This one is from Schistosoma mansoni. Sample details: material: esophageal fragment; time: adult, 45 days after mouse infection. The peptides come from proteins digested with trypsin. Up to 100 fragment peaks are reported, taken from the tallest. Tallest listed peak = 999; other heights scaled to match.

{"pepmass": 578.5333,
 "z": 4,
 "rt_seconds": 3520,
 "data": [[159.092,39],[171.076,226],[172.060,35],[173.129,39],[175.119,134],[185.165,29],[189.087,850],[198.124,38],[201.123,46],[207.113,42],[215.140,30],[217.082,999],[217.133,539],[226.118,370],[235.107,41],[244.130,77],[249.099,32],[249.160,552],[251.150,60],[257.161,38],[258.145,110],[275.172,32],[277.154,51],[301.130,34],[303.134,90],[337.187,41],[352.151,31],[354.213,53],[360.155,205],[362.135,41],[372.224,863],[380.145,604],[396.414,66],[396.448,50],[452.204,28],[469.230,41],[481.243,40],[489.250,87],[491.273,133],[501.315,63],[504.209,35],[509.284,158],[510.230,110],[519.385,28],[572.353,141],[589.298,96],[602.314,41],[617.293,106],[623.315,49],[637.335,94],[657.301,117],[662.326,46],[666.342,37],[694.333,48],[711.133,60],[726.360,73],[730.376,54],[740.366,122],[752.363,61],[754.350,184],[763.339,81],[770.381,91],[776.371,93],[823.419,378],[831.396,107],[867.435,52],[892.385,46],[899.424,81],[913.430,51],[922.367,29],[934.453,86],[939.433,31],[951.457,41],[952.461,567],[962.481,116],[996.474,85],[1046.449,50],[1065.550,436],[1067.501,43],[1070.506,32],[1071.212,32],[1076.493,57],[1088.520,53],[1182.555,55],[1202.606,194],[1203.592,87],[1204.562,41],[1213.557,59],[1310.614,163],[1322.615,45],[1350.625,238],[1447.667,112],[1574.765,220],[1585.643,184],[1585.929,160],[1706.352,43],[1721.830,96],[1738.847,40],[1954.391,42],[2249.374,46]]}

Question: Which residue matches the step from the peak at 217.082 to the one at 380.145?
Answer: The residue matching the gap of 163.063 is tyrosine (Y), residue mass 163.063.

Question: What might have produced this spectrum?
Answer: SEYLPFDSGLHLEWQHPQK
Estimated confidence: 0.99

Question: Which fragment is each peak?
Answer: 159.092 = immonium W; 189.087 = a_2; 198.124 = internal PQ-CO; 217.082 = b_2; 226.118 = internal PQ; 249.160 = internal YL-CO; 251.150 = internal LH; 257.161 = y_2-H2O; 258.145 = y_2-NH3; 275.172 = y_2; 277.154 = internal YL; 352.151 = a_3; 354.213 = y_3-H2O; 360.155 = internal PFD; 362.135 = b_3-H2O; 372.224 = y_3; 380.145 = b_3; 452.204 = internal WQH; 491.273 = y_4-H2O; 504.209 = internal PFDSG; 509.284 = y_4; 617.293 = internal PFDSGL; 637.335 = y_5; 730.376 = y_12²⁺; 823.419 = y_6; 934.453 = y_7-H2O; 952.461 = y_7; 1065.550 = y_8; 1202.606 = y_9; 1574.765 = y_13; 1721.830 = y_14

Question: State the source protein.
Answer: Titin (A0A5K4F423), residues 5954 to 5972 (other genes whose proteins hold it: 1).

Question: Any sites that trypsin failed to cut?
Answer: No, none.